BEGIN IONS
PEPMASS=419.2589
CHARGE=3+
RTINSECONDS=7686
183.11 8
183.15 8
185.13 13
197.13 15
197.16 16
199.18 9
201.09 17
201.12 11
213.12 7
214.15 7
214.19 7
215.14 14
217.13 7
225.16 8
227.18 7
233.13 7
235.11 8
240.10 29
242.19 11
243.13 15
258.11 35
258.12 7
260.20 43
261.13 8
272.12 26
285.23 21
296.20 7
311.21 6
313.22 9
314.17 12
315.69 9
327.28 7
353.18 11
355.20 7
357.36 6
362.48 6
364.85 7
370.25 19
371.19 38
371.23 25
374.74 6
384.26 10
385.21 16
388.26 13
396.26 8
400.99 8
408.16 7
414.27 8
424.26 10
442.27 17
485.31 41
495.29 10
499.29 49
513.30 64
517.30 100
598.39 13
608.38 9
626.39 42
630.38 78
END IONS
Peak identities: {"260.20": "y2", "388.26": "y3", "517.30": "y4", "630.38": "y5", "315.69": "y5 2+", "242.19": "b2", "313.22": "b3", "442.27": "b4", "513.30": "b5", "626.39": "b6", "370.25": "y3-H2O", "371.23": "y3-NH3", "499.29": "y4-H2O", "225.16": "b2-NH3", "296.20": "b3-NH3", "424.26": "b4-H2O", "213.12": "b4-NH3 2+", "495.29": "b5-H2O", "608.38": "b6-H2O", "214.19": "a2", "285.23": "a3", "414.27": "a4", "485.31": "a5", "598.39": "a6", "185.13": "int. IA", "199.18": "int. LI-CO", "201.09": "int. AE", "215.14": "int. IE-CO", "227.18": "int. LI", "240.10": "int. EQ-H2O", "243.13": "int. IE", "258.11": "int. EQ", "272.12": "int. AEA", "314.17": "int. IAE", "353.18": "int. IEQ-H2O", "371.19": "int. IEQ", "385.21": "int. IAEA"}
Likeliest peptide: KIAEALIEQLK - near certain, 99%
Monoisotopic mass: 1254.7547 Da; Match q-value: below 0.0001; Protein: Peptide methionine sulfoxide reductase MsrA (msrA, Q8KCX9); Organism: Chlorobaculum tepidum; Observed mass: 1254.755 Da

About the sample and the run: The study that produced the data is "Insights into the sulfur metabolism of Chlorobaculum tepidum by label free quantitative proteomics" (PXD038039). Species: Chlorobaculum tepidum TLS. Label-free proteomics of the green sulfur bacterium Chlorobaculum tepidum at different metabolic states: sulfur production (10 h), start (20 h) and end (40 h) of sulfur consumption after incubation. Whole cell lysates and purified extracellular sulfur globules were analysed. Experimental condition: material: whole cell lysate; time: 20 hours post incubation. enzyme=trypsin. Note that fragmentation was by HCD.